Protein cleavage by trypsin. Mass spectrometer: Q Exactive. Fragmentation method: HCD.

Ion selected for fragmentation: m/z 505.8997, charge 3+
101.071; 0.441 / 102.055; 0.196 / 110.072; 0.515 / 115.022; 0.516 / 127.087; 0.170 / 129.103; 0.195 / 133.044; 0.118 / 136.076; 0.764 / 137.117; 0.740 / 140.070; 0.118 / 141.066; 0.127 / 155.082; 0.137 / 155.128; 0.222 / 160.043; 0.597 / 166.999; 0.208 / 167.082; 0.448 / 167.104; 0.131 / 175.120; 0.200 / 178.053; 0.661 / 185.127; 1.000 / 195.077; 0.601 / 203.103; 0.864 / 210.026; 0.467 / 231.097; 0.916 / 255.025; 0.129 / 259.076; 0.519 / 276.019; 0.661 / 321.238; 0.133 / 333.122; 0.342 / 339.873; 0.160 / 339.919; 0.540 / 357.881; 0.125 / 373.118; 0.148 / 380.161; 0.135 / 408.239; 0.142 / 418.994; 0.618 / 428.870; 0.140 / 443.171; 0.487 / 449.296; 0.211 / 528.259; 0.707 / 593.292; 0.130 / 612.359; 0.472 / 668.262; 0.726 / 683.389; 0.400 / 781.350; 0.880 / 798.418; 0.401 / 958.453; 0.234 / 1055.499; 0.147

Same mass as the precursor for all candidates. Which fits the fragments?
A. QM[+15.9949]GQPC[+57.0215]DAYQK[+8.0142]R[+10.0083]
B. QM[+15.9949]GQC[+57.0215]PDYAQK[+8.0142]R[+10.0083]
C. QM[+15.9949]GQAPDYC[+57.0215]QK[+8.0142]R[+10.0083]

The answer is QM[+15.9949]GQPC[+57.0215]DAYQK[+8.0142]R[+10.0083], option A.

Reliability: almost certain, 99%
Labelled peaks: y1 at 185.127, y2 at 321.238, y3 at 449.296, y4 at 612.359, y5 at 683.389, y6 at 798.418, y7 at 958.453, y8 at 1055.499, y8^2+ at 528.259, b3 at 333.122, b2-NH3 at 259.076, b4-H2O at 443.171, a1 at 101.071, PC[+57.0215]D internal at 373.118, Imm-C(cam) at 133.044, Imm-Y at 136.076